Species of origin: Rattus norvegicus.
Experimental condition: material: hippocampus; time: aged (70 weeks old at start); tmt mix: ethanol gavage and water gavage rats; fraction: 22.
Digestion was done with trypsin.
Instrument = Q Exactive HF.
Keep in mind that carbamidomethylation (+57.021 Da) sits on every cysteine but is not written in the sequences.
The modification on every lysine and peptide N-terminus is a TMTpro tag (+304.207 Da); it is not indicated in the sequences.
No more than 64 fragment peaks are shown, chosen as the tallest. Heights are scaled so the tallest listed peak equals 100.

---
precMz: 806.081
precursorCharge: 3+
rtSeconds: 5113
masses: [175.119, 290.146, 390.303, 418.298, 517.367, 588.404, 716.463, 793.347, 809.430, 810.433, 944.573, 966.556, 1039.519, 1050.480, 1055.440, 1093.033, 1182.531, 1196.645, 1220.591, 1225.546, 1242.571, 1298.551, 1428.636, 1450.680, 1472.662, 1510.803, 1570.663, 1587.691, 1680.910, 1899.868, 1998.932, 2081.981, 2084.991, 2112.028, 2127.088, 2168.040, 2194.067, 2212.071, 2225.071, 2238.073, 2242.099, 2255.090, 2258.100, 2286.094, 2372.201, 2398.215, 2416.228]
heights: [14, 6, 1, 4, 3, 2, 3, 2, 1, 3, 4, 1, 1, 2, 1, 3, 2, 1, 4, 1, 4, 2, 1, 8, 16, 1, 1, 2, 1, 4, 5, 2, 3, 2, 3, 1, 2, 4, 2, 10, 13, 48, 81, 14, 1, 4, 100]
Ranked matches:
1) LVAQLDTEGIGSLGPGYEDR with a sodium ion in place of a proton (+21.982 Da); the site is not settled 90%
Protein: Immunoglobulin superfamily member 8 (Igsf8, A0A8I6ANQ3)
Annotation: {"y1": 175.119, "y2": 290.146, "y7": 793.347, "y10": 1050.480, "y12": 1220.591, "y14": 1472.662, "y15": 1587.691, "y18": 1899.868, "y19": 1998.932, "b1": 418.298, "b2": 517.367, "b3": 588.404, "b4": 716.463, "b6": 944.573, "b8": 1196.645, "b12": 1510.803, "b14": 1680.910, "b18": 2127.088, "b19": 2242.099, "y15-NH3": 1570.663, "b19-NH3": 2225.071, "a1": 390.303, "precursor": 2416.228}